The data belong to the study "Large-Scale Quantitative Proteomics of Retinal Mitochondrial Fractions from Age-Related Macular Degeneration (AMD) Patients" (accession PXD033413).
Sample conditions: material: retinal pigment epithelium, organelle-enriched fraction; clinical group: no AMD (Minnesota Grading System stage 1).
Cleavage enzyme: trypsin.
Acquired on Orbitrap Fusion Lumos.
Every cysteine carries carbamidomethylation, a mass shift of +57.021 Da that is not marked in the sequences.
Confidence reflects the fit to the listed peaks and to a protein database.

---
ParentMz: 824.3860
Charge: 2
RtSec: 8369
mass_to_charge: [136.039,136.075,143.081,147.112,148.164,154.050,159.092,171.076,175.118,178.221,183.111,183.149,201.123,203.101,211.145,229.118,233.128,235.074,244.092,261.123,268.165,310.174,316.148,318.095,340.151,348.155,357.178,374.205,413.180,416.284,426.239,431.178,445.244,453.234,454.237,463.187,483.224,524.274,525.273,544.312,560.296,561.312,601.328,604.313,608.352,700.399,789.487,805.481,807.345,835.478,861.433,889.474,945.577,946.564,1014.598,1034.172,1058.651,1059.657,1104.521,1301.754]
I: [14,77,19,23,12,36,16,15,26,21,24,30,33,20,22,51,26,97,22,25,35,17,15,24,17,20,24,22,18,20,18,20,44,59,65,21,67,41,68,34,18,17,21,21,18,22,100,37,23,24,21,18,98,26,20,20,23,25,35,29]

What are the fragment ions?
147.112 -> y1 | 310.174 -> y2 | 604.313 -> y4 | 861.433 -> y6 | 1104.521 -> y9 | 229.118 -> b2 | 316.148 -> b3 | 431.178 -> b4 | 201.123 -> a2 | 136.075 -> imm. Y | 159.092 -> imm. W

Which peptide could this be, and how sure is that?
IDSDLGDAWAFFYK (confidence 0.99)